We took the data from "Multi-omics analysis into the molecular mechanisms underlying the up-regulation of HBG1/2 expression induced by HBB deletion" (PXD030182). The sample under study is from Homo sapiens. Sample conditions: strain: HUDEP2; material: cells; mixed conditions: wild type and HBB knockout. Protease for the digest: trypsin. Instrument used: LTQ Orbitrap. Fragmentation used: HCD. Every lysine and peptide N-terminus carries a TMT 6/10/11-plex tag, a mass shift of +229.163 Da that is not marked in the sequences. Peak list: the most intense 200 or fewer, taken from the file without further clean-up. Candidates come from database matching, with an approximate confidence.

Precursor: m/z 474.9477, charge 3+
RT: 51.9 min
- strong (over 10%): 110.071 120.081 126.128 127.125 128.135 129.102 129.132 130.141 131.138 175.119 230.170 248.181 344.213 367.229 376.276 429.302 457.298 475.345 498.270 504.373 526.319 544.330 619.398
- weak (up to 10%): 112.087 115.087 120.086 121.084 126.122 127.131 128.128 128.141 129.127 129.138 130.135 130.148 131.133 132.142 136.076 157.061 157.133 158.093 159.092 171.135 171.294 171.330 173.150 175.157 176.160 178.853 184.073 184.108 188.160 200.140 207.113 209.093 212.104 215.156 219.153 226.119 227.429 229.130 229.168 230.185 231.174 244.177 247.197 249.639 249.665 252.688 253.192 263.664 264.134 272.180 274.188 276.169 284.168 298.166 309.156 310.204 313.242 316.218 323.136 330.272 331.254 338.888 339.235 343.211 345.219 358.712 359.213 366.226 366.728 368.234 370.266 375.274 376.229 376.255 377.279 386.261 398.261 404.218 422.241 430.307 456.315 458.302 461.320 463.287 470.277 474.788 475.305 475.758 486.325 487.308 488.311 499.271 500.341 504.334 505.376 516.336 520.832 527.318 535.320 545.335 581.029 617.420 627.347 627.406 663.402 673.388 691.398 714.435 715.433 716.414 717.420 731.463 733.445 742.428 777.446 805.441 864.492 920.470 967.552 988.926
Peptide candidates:
1) HMPPNLQK | 99%
Mods: only the fixed ones
Calculated monoisotopic mass: 1421.8219 Da
Precursor error: -0.4 ppm
Matched intensity: 60%
Bonds covered: 7 of 7
Source protein: DNA replication complex GINS protein SLD5 (GINS4, Q9BRT9)
Organism: Homo sapiens
Measured neutral mass: 1421.821 Da
Stretches of unproven order: none
Fragment ions: 376.276 y1, 504.334 y2, 617.420 y3, 731.463 y4, 463.287 y6²⁺, 367.229 b1, 498.270 b2, 249.639 b2²⁺, 298.166 b3²⁺, 486.325 y2-H2O, 487.308 y2-NH3, 714.435 y4-NH3, 339.235 a1, 470.277 a2, 309.156 internal-PPN, 422.241 internal-PPNL, 110.071 Imm-H, 230.170 cleaved tag, 126.122 reporter, 126.128 reporter, 127.125 reporter, 127.131 reporter, 128.128 reporter, 128.135 reporter, 128.141 reporter, 129.127 reporter, 129.132 reporter, 129.138 reporter, 130.135 reporter, 130.141 reporter, 130.148 reporter, 131.133 reporter, 131.138 reporter, 132.142 reporter 13C, 231.174 cleaved tag 13C, 368.234 b1 13C, 377.279 y1 13C, 488.311 y2-NH3 13C, 499.271 b2 13C